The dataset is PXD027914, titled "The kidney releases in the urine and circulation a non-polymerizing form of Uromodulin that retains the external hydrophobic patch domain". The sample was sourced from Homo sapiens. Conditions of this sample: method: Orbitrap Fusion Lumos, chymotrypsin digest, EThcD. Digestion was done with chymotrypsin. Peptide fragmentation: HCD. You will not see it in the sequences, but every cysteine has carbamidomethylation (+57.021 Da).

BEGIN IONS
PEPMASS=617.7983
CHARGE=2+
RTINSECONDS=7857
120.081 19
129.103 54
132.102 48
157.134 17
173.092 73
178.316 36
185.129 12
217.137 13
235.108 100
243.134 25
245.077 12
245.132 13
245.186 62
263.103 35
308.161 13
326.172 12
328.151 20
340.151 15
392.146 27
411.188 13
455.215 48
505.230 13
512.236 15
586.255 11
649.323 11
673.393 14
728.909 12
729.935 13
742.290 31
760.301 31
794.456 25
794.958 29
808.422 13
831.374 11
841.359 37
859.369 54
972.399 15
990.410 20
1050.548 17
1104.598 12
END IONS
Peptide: EDLATDDVMLL (confidence 0.99)
Molecular formula: C52H87N11O21S
Monoisotopic mass: 1233.5799 Da
Backbone bonds with an ion: 5 of 10
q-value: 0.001
Precursor neutral mass: 1233.582 Da
Cleavage: one end was not made by the enzyme
Order taken from the database: E1-D2, L3-D7
Peak identities: 245.186 is y2 | 859.369 is b8 | 132.102 is y1 | 841.359 is b8-H2O | 760.301 is b7 | 742.290 is b7-H2O | 990.410 is b9 | 972.399 is b9-H2O | 340.151 is b3-H2O | 512.236 is b5-H2O | 411.188 is b4-H2O | 245.077 is b2 | 831.374 is a8